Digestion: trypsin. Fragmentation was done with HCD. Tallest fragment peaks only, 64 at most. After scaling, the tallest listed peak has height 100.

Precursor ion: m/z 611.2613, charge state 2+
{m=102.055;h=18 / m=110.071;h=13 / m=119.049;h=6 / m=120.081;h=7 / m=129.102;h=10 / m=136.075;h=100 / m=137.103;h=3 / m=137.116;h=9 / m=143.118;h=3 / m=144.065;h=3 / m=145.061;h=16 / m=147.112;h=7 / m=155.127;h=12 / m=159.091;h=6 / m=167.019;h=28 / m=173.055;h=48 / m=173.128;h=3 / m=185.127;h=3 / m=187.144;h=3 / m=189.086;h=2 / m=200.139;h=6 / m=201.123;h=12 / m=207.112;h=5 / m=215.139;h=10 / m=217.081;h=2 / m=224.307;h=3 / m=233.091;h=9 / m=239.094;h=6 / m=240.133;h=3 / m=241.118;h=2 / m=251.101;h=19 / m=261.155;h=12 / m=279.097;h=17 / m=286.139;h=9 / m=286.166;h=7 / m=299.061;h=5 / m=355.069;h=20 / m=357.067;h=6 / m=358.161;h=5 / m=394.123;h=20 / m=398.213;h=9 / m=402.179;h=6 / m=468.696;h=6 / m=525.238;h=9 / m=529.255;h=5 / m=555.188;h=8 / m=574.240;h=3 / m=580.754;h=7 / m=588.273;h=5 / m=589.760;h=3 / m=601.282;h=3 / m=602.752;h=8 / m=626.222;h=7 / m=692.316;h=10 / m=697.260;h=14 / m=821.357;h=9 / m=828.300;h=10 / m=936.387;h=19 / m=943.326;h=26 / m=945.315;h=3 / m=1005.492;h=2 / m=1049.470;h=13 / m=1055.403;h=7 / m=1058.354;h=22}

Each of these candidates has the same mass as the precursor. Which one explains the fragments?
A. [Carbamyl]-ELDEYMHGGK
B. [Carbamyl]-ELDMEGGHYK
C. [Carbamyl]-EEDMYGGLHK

It is A, [Carbamyl]-ELDEYMHGGK. b and y ion matches: 12 for A, 8 for B and 4 for C.

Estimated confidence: confident
Ion assignments: y1 at 147.112, y3 at 261.155, y4 at 398.213, y5 at 529.255, y6 at 692.316, y7 at 821.357, y8 at 936.387, y8++ at 468.696, y9 at 1049.470, y9++ at 525.238, b1 at 173.055, b2 at 286.139, y1-H2O at 129.102, y7-H2O++ at 402.179, a1 at 145.061, prec-NH3++ at 602.752, internal-LDE at 358.161, immonium E at 102.055, immonium H at 110.071, immonium Y at 136.075